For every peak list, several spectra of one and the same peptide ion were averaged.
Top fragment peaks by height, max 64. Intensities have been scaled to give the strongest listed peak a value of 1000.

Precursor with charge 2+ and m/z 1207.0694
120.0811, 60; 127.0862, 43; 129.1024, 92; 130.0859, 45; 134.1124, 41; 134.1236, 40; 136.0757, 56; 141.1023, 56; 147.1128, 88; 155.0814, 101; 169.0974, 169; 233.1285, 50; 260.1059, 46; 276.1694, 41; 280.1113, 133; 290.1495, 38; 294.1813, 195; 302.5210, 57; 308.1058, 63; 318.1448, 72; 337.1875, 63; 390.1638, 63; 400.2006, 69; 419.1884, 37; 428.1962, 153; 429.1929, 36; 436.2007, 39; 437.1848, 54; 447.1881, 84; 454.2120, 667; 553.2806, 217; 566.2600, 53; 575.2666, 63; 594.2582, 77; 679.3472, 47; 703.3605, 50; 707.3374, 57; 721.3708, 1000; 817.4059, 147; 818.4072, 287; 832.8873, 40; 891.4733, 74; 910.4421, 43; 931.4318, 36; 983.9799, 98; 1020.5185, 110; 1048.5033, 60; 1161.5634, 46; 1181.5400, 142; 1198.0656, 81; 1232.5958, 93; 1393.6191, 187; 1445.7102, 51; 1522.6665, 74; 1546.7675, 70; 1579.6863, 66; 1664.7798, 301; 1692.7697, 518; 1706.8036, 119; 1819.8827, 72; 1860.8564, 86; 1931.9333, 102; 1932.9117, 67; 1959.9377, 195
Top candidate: GPYEFIC(+57.02)TGRPDEGIPAVC(+57.02)FK
Match probability: 99%
Next best: -
Modifications: carbamidomethylation on C7 and carbamidomethylation on C19 | Monoisotopic mass: 2412.1242 Da | Bonds covered: 16 of 20 | Order not fixed by the main ion series: G1-P2, G9-R10, P11-D12, P16-A17
Peaks accounted for:
* 147.1128 = y1
* 294.1813 = y2
* 454.2120 = y3
* 553.2806 = y4
* 721.3708 = y6
* 891.4733 = y8
* 1020.5185 = y9
* 1232.5958 = y11
* 1445.7102 = y13
* 1546.7675 = y14
* 1706.8036 = y15
* 1819.8827 = y16
* 910.4421 = y16(2+)
* 983.9799 = y17(2+)
* 1048.5033 = y18(2+)
* 155.0814 = b2
* 318.1448 = b3
* 447.1881 = b4
* 594.2582 = b5
* 707.3374 = b6
* 1181.5400 = b10
* 1393.6191 = b12
* 1522.6665 = b13
* 1579.6863 = b14
* 1692.7697 = b15
* 1860.8564 = b17
* 1959.9377 = b18
* 129.1024 = y1-H2O
* 130.0859 = y1-NH3
* 276.1694 = y2-H2O
* 436.2007 = y3-H2O
* 437.1848 = y3-NH3
* 127.0862 = a2
* 290.1495 = a3
* 419.1884 = a4
* 566.2600 = a5
* 679.3472 = a6
* 1664.7798 = a15
* 1931.9333 = a18
* 1198.0656 = precursor-H2O(2+)
* 141.1023 = internal PA-CO
* 169.0974 = internal PA
* 260.1059 = internal VC(+57.02)
* 280.1113 = internal C(+57.02)F-CO
* 308.1058 = internal C(+57.02)F
* 390.1638 = internal PYE
* 428.1962 = internal PAVC(+57.02)
* 575.2666 = internal PAVC(+57.02)F
* 120.0811 = immonium F
* 136.0757 = immonium Y
* 429.1929 = internal PAVC(+57.02)+i
* 1932.9117 = a18+i

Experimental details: This one is from Escherichia coli. Spectra were acquired by HCD fragmentation.